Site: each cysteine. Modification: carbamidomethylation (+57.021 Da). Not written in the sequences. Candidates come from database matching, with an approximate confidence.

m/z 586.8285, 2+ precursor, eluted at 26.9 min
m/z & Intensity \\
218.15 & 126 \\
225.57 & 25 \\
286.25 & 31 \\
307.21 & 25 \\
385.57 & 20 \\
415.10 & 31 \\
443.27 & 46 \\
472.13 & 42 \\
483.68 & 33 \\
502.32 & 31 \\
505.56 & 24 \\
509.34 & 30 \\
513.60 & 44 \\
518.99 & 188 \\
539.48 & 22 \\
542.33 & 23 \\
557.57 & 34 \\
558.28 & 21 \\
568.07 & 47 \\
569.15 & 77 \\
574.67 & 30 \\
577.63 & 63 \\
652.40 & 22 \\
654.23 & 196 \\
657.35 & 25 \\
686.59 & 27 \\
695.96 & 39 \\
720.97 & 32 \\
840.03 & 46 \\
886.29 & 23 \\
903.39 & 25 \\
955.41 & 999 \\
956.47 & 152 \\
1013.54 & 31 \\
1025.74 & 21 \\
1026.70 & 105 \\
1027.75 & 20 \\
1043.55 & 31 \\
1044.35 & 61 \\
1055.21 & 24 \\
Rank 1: VGIIRDWDAK
Assignment confidence: almost certain, 99%
Formula: C53H85N15O15; Error: +6.4 ppm; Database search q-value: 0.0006; Protein match: Small ribosomal subunit protein uS3 (rpsC, A0A2T5IP89); Residues: 12-21
Identified fragments: 218.15 (y2) | 518.99 (y4) | 654.23 (b6) | 886.29 (y7-NH3) | 903.39 (y7) | 955.41 (b8) | 956.47 (b8 13C) | 1026.70 (b9) | 1027.75 (b9 13C)

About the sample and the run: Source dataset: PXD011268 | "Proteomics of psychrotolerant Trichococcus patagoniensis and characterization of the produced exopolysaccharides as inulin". Species: Trichococcus patagoniensis. Experimental condition: strain: DSM 18806T; material: cells; treatment: growth at 30 °C; extract: French press lysate, in-gel tryptic digest; fraction: gel slice c. The digestion used trypsin. Acquisition details: instrument LTQ Orbitrap, fragmentation CID. MS2 resolution: low (0.5 m/z tolerance).